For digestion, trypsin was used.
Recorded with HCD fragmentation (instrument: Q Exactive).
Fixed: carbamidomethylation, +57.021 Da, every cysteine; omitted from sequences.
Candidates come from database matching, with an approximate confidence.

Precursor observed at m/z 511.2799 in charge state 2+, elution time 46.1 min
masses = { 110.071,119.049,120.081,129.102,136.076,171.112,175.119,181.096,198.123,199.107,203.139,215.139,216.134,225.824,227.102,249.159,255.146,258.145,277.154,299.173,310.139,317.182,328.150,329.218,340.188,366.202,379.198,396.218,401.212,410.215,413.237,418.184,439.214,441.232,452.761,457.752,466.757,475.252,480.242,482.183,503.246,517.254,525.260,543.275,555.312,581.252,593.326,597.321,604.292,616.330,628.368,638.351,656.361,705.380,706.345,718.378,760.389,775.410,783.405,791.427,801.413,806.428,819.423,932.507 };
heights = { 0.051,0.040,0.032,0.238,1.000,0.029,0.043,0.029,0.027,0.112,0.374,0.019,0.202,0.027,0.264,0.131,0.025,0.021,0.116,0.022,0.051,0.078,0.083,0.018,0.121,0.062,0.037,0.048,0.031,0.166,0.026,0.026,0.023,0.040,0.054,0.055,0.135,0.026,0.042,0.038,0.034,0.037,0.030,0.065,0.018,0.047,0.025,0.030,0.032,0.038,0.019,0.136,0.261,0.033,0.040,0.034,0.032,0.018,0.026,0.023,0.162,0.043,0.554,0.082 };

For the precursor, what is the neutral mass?
1020.545 Da. Working: subtract the proton mass 1.00728 from the m/z, then multiply by 2.

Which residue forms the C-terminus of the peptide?
Residue: alanine (A).

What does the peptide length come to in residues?
9 residues long.

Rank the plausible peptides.
SKTPEIYLA [99%]

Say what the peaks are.
- immonium Y, 136.076
- b2-H2O, 198.123
- b2-NH3, 199.107
- y2, 203.139
- b2, 216.134
- PE internal, 227.102
- IY-CO internal, 249.159
- IY internal, 277.154
- b3-H2O, 299.173
- TPE-H2O internal, 310.139
- b3, 317.182
- TPE internal, 328.150
- PEI internal, 340.188
- y3, 366.202
- b7-H2O 2+, 401.212
- b7 2+, 410.215
- TPEI internal, 441.232
- b8-H2O 2+, 457.752
- b8 2+, 466.757
- PEIY internal, 503.246
- b5, 543.275
- PEIYL internal, 616.330
- a6, 628.368
- b6-H2O, 638.351
- b6, 656.361
- y6, 705.380
- a7, 791.427
- b7-H2O, 801.413
- y7, 806.428
- b7, 819.423
- b8, 932.507

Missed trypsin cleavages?
1, on the C-terminal side of K2.

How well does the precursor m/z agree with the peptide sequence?
The calculated m/z equals 511.2819; accordingly, the error equals -3.8 ppm.

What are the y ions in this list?
y2, y3, y6 and y7.